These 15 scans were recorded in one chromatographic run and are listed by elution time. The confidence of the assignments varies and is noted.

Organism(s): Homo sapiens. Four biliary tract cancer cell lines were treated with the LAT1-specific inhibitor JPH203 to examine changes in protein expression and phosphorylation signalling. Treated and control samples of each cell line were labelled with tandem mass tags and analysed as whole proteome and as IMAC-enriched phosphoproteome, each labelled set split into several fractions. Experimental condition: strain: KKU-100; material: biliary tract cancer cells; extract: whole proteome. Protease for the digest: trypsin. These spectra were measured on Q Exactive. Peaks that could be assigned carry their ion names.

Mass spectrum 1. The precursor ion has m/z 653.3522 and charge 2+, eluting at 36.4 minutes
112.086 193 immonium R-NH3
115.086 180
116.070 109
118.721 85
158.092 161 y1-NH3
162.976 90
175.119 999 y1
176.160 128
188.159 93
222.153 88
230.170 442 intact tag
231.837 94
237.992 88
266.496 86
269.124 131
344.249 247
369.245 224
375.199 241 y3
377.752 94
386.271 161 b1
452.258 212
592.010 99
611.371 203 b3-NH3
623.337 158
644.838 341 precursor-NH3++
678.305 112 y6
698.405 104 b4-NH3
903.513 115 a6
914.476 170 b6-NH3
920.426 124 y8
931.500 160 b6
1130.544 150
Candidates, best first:
#1 (tmt)-RLESSEAER	probable
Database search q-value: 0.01 | Precursor neutral mass: 1304.690 Da | Order not shown by the fragments: L2-E3, S4-E6, A7-E8

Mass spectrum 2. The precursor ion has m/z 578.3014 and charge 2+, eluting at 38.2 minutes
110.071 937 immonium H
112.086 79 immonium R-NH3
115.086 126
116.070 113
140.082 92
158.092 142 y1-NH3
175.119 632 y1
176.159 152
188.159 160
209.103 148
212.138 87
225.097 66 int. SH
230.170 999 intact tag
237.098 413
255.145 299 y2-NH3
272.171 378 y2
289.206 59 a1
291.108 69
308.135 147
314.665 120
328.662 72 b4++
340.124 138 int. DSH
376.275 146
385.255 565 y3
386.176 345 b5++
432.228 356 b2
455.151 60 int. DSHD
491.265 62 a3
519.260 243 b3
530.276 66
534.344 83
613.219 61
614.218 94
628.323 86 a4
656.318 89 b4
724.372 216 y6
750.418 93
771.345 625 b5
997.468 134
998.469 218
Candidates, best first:
#1 (tmt)-SDSHDIPR	confident
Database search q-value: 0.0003 | Precursor neutral mass: 1154.588 Da | Order not shown by the fragments: S1-D2

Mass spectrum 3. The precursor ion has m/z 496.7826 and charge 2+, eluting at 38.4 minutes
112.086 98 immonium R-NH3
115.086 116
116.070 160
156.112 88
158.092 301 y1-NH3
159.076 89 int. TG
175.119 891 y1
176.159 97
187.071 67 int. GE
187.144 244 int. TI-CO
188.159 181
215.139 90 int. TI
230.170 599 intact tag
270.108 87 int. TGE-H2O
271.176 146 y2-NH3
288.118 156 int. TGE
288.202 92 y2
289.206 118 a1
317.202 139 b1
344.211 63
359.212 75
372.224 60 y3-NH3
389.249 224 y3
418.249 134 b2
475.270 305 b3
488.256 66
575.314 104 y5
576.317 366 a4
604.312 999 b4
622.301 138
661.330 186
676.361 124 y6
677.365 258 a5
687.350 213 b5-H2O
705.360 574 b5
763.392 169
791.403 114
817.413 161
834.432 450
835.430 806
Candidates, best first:
#1 (tmt)-STGETIR	confident
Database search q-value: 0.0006 | Precursor neutral mass: 991.551 Da | Order not shown by the fragments: none

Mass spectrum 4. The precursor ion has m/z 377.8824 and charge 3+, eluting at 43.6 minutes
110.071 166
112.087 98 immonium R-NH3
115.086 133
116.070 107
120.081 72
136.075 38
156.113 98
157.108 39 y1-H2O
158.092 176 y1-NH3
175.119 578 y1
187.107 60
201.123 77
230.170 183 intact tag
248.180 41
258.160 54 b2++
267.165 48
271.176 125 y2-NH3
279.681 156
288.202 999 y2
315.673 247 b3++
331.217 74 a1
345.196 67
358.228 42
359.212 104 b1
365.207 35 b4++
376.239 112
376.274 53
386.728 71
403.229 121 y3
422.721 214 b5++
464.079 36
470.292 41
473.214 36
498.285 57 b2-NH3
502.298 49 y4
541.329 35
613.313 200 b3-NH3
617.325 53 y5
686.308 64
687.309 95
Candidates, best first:
#1 (tmt)-ERDVDLR	confident
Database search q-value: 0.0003 | Precursor neutral mass: 1130.625 Da | Order not shown by the fragments: none

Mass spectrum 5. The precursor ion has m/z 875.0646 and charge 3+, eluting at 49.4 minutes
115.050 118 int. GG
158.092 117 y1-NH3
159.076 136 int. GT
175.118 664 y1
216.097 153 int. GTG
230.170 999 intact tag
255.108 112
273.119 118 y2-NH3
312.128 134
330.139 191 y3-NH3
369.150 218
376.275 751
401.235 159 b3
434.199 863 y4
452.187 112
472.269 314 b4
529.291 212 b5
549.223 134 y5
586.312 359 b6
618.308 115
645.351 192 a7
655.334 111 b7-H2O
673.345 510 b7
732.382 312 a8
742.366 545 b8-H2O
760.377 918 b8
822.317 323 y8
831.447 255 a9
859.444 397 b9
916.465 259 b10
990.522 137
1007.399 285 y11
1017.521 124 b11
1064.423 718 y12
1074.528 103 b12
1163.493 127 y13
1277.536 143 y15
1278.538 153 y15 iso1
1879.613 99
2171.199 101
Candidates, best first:
#1 (tmt)-GGGAGGSSVGTGGGGTGGVGGGAGSEDSGDR	confident
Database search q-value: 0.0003 | Precursor neutral mass: 2622.172 Da | Order not shown by the fragments: G1-G3, G13-T16, G21-A23, G24-E26, S28-D30

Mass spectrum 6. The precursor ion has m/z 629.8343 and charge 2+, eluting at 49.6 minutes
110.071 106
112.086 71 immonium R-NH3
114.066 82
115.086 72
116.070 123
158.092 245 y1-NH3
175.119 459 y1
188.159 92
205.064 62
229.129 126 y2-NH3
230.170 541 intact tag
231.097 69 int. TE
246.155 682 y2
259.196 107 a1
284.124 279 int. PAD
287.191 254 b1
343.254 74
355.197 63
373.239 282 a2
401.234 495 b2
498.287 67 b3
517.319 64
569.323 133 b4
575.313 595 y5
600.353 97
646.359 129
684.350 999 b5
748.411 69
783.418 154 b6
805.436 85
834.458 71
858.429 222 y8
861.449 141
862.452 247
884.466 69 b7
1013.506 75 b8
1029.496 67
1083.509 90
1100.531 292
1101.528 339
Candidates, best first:
#1 (tmt)-GNPADVTEAR	confident
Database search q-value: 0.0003 | Precursor neutral mass: 1257.654 Da | Order not shown by the fragments: none

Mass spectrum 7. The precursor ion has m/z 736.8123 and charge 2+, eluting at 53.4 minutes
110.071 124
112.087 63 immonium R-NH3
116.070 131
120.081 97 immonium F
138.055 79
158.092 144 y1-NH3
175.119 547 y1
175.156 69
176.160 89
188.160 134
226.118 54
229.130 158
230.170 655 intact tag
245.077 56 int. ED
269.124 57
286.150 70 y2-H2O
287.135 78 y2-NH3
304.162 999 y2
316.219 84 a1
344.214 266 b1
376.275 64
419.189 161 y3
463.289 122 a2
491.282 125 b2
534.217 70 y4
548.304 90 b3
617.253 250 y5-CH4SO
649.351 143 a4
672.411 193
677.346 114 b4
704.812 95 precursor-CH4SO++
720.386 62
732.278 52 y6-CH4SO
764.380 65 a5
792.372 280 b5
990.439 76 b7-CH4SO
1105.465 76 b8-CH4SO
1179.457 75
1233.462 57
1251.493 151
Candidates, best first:
#1 (tmt)-NFGEDM(ox)DDER	confident
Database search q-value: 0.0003 | Precursor neutral mass: 1471.610 Da | Order not shown by the fragments: none

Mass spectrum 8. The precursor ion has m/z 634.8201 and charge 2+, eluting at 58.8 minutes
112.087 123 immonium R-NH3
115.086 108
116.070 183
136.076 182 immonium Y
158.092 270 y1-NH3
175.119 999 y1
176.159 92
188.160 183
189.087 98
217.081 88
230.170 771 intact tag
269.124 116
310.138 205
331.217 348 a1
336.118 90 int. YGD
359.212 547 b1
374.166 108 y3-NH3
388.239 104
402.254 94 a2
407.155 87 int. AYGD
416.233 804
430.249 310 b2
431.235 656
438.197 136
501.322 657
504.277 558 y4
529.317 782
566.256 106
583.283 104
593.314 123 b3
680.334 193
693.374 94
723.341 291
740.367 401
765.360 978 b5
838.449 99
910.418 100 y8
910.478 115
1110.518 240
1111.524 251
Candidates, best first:
#1 (tmt)-EAYGDISER	confident
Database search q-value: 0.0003 | Precursor neutral mass: 1267.626 Da | Order not shown by the fragments: G4-D5, I6-E8
Looks chimeric with: (tmt)-EGIPPDQQR, 2+, precursor 634.84. Ions: 416.233 = b2; 431.235 = y3; 529.317 = b3; 740.367 = y6; 838.449 = b6; 910.478 = y8

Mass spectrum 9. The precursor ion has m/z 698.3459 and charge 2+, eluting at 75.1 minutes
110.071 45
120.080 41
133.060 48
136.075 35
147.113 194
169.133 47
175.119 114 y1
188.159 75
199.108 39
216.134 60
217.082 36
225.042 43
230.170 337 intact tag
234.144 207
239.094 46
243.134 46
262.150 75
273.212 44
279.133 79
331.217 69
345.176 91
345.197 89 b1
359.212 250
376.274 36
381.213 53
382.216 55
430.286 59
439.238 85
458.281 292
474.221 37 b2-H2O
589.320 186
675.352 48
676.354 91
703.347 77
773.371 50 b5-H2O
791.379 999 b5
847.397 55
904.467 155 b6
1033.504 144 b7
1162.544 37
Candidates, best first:
#1 (tmt)-DM(ox)GELIEGMR	probable
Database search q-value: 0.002 | Precursor neutral mass: 1394.677 Da | Order not shown by the fragments: M2-L5, G8-M9

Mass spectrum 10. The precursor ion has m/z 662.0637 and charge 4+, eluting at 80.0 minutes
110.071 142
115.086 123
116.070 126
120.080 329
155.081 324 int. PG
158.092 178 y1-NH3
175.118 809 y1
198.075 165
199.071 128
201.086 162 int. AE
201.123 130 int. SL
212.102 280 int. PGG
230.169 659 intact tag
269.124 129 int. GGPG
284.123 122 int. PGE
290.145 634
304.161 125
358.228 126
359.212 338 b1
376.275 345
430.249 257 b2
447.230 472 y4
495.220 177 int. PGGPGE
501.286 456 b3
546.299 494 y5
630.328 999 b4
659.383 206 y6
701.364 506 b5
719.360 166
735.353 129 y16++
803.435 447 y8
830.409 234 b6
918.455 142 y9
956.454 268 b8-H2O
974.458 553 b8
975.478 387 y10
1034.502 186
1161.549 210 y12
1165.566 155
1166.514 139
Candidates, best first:
#1 (tmt)-EAAEAESGMAPGGPGEGDGSLVNASR	confident
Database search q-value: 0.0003 | Precursor neutral mass: 2644.226 Da | Order not shown by the fragments: S7-G8, M9-A10, P11-P14, G15-E16, G19-S20, N23-S25

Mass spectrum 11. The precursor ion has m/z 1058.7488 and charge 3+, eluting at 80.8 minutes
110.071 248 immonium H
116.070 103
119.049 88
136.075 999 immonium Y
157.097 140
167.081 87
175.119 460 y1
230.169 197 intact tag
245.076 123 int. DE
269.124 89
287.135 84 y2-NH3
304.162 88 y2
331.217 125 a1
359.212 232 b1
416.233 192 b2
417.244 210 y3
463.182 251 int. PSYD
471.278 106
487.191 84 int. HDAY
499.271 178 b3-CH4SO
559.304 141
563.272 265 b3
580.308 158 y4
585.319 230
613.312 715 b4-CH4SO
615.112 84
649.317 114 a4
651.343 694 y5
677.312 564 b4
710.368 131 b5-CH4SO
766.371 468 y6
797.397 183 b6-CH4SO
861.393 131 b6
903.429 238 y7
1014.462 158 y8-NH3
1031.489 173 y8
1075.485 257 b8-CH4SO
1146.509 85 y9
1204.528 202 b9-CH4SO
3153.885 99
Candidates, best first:
#1 (tmt)-EGM(ox)NPSYDEYADS(ph)DEDQHDAYLER	possible
#2 (tmt)-EGM(ox)NPSY(ph)DEYADSDEDQHDAYLER	unlikely
#3 (tmt)-EGM(ox)NPSYDEY(ph)ADSDEDQHDAYLER	unlikely
Precursor neutral mass: 3173.225 Da

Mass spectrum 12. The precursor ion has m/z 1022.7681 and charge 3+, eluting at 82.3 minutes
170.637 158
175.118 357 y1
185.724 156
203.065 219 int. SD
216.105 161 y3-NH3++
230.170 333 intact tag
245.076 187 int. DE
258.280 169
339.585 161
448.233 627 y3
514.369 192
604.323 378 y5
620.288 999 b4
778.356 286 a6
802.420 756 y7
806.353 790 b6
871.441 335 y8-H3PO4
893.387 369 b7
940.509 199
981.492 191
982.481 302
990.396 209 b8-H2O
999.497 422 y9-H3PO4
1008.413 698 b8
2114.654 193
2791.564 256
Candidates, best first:
#1 (tmt)-MGSDGESDQASGTSSDEVQS(ph)PTGVC(cam)LR	probable
Precursor neutral mass: 3065.282 Da | Order not shown by the fragments: M1-D4, G5-E6, Q9-S20, P21-T22, G23-V24, C25-L26

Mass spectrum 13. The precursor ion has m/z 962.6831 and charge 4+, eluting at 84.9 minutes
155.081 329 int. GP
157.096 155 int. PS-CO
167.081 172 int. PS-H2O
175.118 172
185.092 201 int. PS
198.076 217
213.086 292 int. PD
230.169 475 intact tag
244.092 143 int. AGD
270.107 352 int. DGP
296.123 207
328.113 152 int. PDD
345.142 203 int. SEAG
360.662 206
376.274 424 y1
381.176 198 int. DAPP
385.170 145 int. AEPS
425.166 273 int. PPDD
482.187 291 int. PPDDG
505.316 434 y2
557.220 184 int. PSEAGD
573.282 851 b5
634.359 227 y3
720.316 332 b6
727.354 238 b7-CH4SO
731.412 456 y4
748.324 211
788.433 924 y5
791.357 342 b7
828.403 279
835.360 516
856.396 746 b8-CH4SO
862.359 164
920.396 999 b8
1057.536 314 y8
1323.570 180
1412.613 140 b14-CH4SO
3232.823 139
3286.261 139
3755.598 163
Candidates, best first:
#1 (tmt)-GGGGDM(ox)AEPSEAGDAPPDDGPPGELGPDGPDGPEEK(tmt)	probable
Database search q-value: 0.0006 | Precursor neutral mass: 3846.703 Da | Order not shown by the fragments: G1-D5, P9-D28, G29-D31

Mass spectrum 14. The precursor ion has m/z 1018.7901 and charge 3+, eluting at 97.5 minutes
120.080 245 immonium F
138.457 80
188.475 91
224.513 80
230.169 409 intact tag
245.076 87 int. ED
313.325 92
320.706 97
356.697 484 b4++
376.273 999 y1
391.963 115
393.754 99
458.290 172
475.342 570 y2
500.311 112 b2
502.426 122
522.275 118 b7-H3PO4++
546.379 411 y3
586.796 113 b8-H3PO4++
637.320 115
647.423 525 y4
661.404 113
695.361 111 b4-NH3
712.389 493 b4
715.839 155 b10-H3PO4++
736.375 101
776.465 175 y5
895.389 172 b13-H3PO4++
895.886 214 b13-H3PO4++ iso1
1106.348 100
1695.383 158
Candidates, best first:
#1 (tmt)-NRPDYVS(ph)EEEEDDEDFETAVK(tmt)	confident
Precursor neutral mass: 3053.348 Da | Order not shown by the fragments: N1-R2, P3-D4, Y5-F16

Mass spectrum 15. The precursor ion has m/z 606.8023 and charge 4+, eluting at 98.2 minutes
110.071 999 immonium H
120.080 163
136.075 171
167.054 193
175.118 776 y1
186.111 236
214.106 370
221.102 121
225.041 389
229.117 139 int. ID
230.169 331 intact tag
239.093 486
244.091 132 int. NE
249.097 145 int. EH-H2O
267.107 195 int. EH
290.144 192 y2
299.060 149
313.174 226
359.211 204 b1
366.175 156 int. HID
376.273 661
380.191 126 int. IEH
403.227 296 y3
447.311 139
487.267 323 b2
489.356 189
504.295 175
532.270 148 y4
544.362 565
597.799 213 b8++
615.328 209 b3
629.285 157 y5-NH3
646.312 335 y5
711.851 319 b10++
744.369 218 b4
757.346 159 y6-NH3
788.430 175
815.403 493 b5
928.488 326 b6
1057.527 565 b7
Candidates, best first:
#1 (tmt)-EQQEAIEHIDEVQNEIDR	confident
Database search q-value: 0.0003 | Precursor neutral mass: 2423.180 Da | Order not shown by the fragments: I9-D10, E11-Q13